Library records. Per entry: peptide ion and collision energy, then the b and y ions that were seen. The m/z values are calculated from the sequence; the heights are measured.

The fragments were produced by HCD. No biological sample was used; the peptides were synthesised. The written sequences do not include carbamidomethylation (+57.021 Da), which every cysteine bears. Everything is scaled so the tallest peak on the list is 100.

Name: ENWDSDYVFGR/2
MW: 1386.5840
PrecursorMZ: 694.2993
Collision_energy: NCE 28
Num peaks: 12
175.1190 13 y1
232.1404 42 y2
244.0928 34 b2
379.2088 89 y3
430.1721 4 b3
478.2773 44 y4
572.7565 13 y9^2
641.3406 39 y5
756.3675 41 y6
843.3995 100 y7
958.4265 94 y8
1144.5059 55 y9

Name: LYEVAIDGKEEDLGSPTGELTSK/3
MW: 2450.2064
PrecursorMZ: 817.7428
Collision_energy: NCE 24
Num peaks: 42
147.1128 2 y1
234.1448 7 y2
277.1547 57 b2
335.1925 7 y3
406.1973 55 b3
416.7242 73 y8^2
448.2766 8 y4
460.2402 15 y9^2
488.7509 2 y10^2
505.2657 21 b4
545.2930 4 y11^2
576.3028 27 b5
624.3113 3 b11^2
634.3406 11 y6
681.8248 26 b12^2
689.3868 13 b6
735.3883 9 y7
738.3668 6 b13^2
766.8776 8 b14^2
795.8965 2 y15^2
804.4138 6 b7
810.3936 9 b15^2
824.4072 20 y16^2
832.4411 100 y8
861.4352 1 b8
881.9207 31 y17^2
919.4731 21 y9
938.4627 36 y18^2
973.9813 62 y19^2
976.4946 59 y10
1023.5155 31 y20^2
1088.0367 45 y21^2
1118.5729 2 b10
1169.5685 6 y22^2
1204.6056 4 y12
1247.6154 3 b11
1333.6482 2 y13
1362.6423 17 b12
1462.6908 2 y14
1475.7264 3 b13
1532.7479 3 b14
1619.7799 7 b15

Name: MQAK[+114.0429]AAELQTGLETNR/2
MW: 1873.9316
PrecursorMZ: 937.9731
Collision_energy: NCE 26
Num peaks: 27
175.1190 7 y1
260.1064 29 b2
289.1619 7 y2
331.1435 19 b3
519.2521 22 y4
573.2814 38 b4
632.3362 4 y5
644.3185 35 b5
689.3577 32 y6
715.3556 25 b6
772.9050 34 y13^2
790.4053 47 y7
808.4235 60 y14^2
844.3982 21 b7
872.4528 11 y15^2
918.4639 59 y8
957.4822 30 b8
1031.5480 59 y9
1085.5408 20 b9
1160.5906 55 y10
1186.5885 9 b10
1231.6277 79 y11
1302.6648 100 y12
1356.6940 8 b12
1485.7366 8 b13
1544.8027 10 y13
1615.8398 20 y14

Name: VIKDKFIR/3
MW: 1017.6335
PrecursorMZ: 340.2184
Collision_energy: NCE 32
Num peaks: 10
175.1190 48 y1
213.1598 2 b2
288.2030 20 y2
339.7003 4 y5^2
403.7478 25 y6^2
435.2714 29 y3
460.2898 4 y7^2
563.3664 59 y4
678.3933 100 y5
806.4883 20 y6